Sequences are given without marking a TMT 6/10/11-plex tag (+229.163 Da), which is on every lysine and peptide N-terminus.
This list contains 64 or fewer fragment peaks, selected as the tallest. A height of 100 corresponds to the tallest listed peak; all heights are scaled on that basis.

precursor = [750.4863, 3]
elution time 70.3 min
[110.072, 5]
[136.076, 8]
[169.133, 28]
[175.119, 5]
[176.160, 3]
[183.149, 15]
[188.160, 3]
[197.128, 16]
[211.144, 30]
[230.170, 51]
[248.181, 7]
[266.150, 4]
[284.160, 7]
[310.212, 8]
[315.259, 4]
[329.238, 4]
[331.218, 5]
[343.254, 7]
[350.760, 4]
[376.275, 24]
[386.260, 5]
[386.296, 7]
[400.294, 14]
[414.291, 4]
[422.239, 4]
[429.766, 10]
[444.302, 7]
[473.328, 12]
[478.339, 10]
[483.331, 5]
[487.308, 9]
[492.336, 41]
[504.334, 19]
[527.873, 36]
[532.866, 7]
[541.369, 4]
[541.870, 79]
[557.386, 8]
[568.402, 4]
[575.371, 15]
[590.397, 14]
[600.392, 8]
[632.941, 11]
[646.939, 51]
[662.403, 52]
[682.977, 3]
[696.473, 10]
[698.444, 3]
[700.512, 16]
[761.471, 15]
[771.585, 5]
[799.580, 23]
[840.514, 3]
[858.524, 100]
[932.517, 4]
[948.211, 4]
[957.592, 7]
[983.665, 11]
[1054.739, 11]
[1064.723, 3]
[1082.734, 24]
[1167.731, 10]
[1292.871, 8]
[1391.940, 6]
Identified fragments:
376.28  y1 +K
504.33  y2 +Q
575.37  y3 +A
662.40  y4 +S
761.47  y5 +V
858.52  y6 +P
429.77  y6²⁺
957.59  y7 +V
1167.73  y9 +PL
343.25  b1 +L
700.51  b2 +K
350.76  b2²⁺
799.58  b3 +V
400.29  b3²⁺
983.67  b5 +PS
492.34  b5²⁺
1082.73  b6 +V
541.87  b6²⁺
590.40  b7²⁺ +P
1292.87  b8 +L
646.94  b8²⁺
1391.94  b9 +V
696.47  b9²⁺
487.31  y2-NH3
840.51  y6-H2O
483.33  b5-H2O²⁺
1064.72  b6-H2O
532.87  b6-H2O²⁺
315.26  a1
771.59  a3
1054.74  a6
169.13  internal-VP-CO
183.15  internal-PL-CO
197.13  internal-VP
211.14  internal-PL
266.15  internal-VPS-H2O
284.16  internal-VPS
310.21  internal-VPL
230.17  intact tag
Candidate: LKVPSVPLVPVSAQK
Assignment confidence: firm, 99%
PTMs: only the fixed ones | Elemental formula: C97[13C]12H188N21[15N]3O25 | Theoretical neutral mass: 2248.4491 Da | Precursor error: -5.3 ppm | Explained intensity: 82% | Backbone bonds with an ion: 13 of 14 | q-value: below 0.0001 | Precursor neutral mass: 2248.437 Da | Residues whose order the peaks leave open: P4-S5

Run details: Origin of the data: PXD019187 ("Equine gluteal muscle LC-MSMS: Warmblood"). The specimen is from Equus caballus. The study asks which molecular changes drive myofibrillar myopathy (MFM) in Warmblood horses. Gluteus medius biopsies from 5 MFM and 4 control Warmblood horses were profiled by TMT10 quantitative proteomics alongside a separate mRNA-seq dataset. Experimental condition: strain: Warmblood; material: gluteus medius muscle; mixed groups: myofibrillar myopathy and control horses in one TMT10 set; extract: RIPA buffer protein extract, tryptic peptides. Digest: trypsin. Tandem mass spectra were obtained on Q Exactive HF.